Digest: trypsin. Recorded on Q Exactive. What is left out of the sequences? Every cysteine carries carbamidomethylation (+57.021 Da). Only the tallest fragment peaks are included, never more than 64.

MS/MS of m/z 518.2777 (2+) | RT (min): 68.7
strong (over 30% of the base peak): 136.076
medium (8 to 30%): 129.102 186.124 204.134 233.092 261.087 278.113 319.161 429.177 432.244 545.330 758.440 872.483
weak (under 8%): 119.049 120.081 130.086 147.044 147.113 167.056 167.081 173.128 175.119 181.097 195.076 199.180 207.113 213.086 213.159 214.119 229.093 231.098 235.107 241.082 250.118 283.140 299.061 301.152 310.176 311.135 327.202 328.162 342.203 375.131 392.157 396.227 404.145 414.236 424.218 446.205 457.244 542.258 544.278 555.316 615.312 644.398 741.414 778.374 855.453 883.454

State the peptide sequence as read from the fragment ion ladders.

The precursor's neutral mass is 1034.541 Da, given m/z 518.2777 and charge 2+.

Here is the y series, read from the C-terminus and starting from water plus a proton (19.018):
y1 147.113: +128.095 = K
y2 204.134: +57.021 = G
y3 319.161: +115.027 = D
y4 432.244: +113.083 = L/I
y5 545.330: +113.086 = L/I
y6 644.398: +99.068 = V
y7 758.440: +114.042 = N
y8 872.483: +114.043 = N
From: last y ion; to: whole peptide (MH+); difference: 163.07 = Y

Starting from a proton (1.007), the b series reads from the N-terminus:
b2 278.113: +277.106 = tentatively N + Y, order unknown
b3 392.157: +114.044 = N

The matched peptide reads YNNVLLDGK and has a calculated mass of 1034.540 Da. Caveat: nothing in these steps tells L from I.

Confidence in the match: 99%
Interpreted peaks: y_1 = 147.113 | y_2 = 204.134 | y_3 = 319.161 | y_4 = 432.244 | y_5 = 545.330 | y_6 = 644.398 | y_7 = 758.440 | y_8 = 872.483 | b_2 = 278.113 | b_3 = 392.157 | y_1-18 = 129.102 | y_1-17 = 130.086 | y_2-18 = 186.124 | y_3-18 = 301.152 | y_4-18 = 414.236 | y_7-17 = 741.414 | y_8-17 = 855.453 | b_2-17 = 261.087 | b_3-17 = 375.131 | a_2 = 250.118 | internal VL = 213.159 | internal NV = 214.119 | internal NN = 229.093 | internal NVL = 327.202 | internal NNV = 328.162 | internal LLD = 342.203 | Imm-Y = 136.076
Another precursor seems to contribute: EEYASFYK, 2+, precursor 518.74. Ions: y_2 = 310.176 | y_3 = 457.244 | y_4 = 544.278 | y_5 = 615.312 | y_6 = 778.374